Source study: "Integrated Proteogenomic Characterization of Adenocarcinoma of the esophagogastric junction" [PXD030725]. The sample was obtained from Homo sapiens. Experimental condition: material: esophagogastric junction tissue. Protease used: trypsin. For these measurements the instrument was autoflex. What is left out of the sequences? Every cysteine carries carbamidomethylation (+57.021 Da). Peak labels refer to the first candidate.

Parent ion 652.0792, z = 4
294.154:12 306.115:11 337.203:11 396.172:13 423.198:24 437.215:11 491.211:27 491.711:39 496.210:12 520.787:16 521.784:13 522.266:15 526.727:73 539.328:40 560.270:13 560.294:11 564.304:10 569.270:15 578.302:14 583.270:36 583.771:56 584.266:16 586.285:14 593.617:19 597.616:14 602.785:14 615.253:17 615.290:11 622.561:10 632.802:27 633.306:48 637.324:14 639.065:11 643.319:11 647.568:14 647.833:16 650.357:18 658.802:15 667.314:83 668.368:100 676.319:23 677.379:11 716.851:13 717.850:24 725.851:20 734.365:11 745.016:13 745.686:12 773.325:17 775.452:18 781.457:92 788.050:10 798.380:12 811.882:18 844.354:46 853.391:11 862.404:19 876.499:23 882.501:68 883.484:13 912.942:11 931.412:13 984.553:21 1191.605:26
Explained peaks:
y5	539.33
y6 +E	668.37
y7 +I	781.46
y8 +T	882.50
y10(2+) +GT	520.79
y11(2+) +N(deam)	578.30
b5	615.25
b7 +SA	773.33
b8 +A	844.35
b9(2+) +H	491.21
b10(2+) +A	526.73
b11(2+) +I	583.27
b12(2+) +V	632.80
b13(2+) +S	676.32
b14(2+) +V	725.85
b16(2+) +N(deam)G	811.88
b17(2+) +T	862.40
y6-H2O	650.36
b13-H2O(2+)	667.31
b14-H2O(2+)	716.85
b17-H2O(2+)	853.39
precursor-H2O(4+)	647.57
int(GHV)	294.15
int(EGHV)	423.20
int(IEGH)	437.22
Peptide call: FNSHESAAHAIVSVN(deam)GTTIEGHVVK
Match confidence: confident, 98%
Formula: C113H177N33O38
Calculated monoisotopic mass: 2604.2932 Da
Error: -2.1 ppm
Explained intensity: 56%
Bonds covered: 15 of 24
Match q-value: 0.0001
Protein's organism: Homo sapiens
Measured neutral mass: 2604.288 Da